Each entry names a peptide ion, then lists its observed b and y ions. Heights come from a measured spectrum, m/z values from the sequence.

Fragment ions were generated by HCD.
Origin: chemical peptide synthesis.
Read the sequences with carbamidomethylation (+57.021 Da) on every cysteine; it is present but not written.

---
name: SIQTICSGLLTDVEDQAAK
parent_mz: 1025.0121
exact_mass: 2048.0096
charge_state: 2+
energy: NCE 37
mz: [147.113,201.123,218.150,289.187,329.182,417.246,430.230,488.733,532.273,545.275,661.315,760.384,875.411,976.458,1089.542,1259.648,1346.680,1506.710]
ab: [599,999,433,433,899,633,849,300,799,233,699,649,450,682,516,333,250,416]
ann: ["y(1)","b(2)","y(2)","y(3)","b(3)","y(4)","b(4)","y(9)++","y(5)","y(10)++","y(6)","y(7)","y(8)","y(9)","y(10)","y(12)","y(13)","y(14)"]

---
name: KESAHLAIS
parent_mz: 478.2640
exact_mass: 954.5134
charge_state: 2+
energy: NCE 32
mz: [106.050,110.071,219.134,258.145,277.140,333.682,369.201,416.214,425.743,553.273,666.357,698.383,737.394,827.426,850.478]
ab: [40,90,170,20,340,749,999,50,100,739,150,30,480,30,30]
ann: ["y(1)","immonium H","y(2)","b(2)","b(5)++","b(6)++","b(7)++","b(4)","b(8)++","b(5)","b(6)","y(7)","b(7)","y(8)","b(8)"]

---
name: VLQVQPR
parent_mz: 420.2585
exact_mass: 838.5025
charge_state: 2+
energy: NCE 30
mz: [175.119,213.160,272.172,314.182,341.218,370.724,400.230,499.299,627.357,740.441]
ab: [30,150,180,20,70,40,140,440,999,160]
ann: ["y(1)","b(2)","y(2)","y(5)++","b(3)","y(6)++","y(3)","y(4)","y(5)","y(6)"]

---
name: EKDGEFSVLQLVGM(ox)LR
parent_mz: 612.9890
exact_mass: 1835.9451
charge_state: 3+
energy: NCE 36
mz: [175.119,258.145,288.203,296.168,373.172,430.193,435.238,492.260,559.236,591.328,704.412,706.304,793.336,832.471,892.405,945.555,1005.489,1133.547]
ab: [230,50,90,20,50,50,60,969,30,999,659,50,160,430,310,80,120,90]
ann: ["y(1)","b(2)","y(2)","y(5)++","b(3)","b(4)","y(3)","y(4)","b(5)","y(5)","y(6)","b(6)","b(7)","y(7)","b(8)","y(8)","b(9)","b(10)"]

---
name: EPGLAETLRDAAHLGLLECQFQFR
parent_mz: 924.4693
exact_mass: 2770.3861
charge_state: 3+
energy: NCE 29
mz: [175.119,227.103,322.187,397.208,450.246,468.245,564.269,597.314,612.815,681.344,705.864,725.373,737.886,766.397,774.393,822.939,845.430,879.481,885.404,944.002,980.994,1014.446,1037.536,1082.548,1088.047,1127.530,1152.581,1153.585,1161.581,1188.100,1224.622,1225.610,1240.614,1273.153,1297.636,1361.681,1410.720]
ab: [128,51,128,77,205,26,51,154,51,512,128,154,333,487,179,307,128,179,461,128,26,666,51,102,128,666,230,179,26,384,307,230,154,102,999,102,359]
ann: ["y(1)","b(2)","y(2)","b(4)","y(3)","b(5)","y(8)++","y(4)","b(12)++","b(13)++","y(11)++","y(5)","b(14)++","b(15)++","y(12)++","b(16)++","y(14)++","b(17)++","y(6)","b(18)++","y(16)++","y(7)","y(17)++","b(10)","b(20)++","y(8)","y(19)++","b(11)","b(21)++","y(20)++","b(12)","b(22)++","y(9)","y(22)++","y(10)","b(13)","y(11)"]

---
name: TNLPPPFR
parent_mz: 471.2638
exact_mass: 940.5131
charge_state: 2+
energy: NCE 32
mz: [175.119,216.098,258.650,307.176,329.182,419.240,516.293,613.346,726.430]
ab: [30,759,70,270,60,70,320,999,120]
ann: ["y(1)","b(2)","y(4)++","y(5)++","b(3)","y(3)","y(4)","y(5)","y(6)"]

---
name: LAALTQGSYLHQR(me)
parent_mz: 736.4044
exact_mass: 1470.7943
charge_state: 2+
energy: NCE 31
mz: [185.128,189.135,256.166,317.193,454.252,552.283,567.336,608.825,644.344,679.862,730.399,817.432,874.453,1002.512,1103.559]
ab: [340,100,999,90,130,370,90,150,240,90,120,150,889,529,819]
ann: ["b(2)","y(1)","b(3)","y(2)","y(3)","y(9)++","y(4)","y(10)++","y(11)++","y(12)++","y(5)","y(6)","y(7)","y(8)","y(9)"]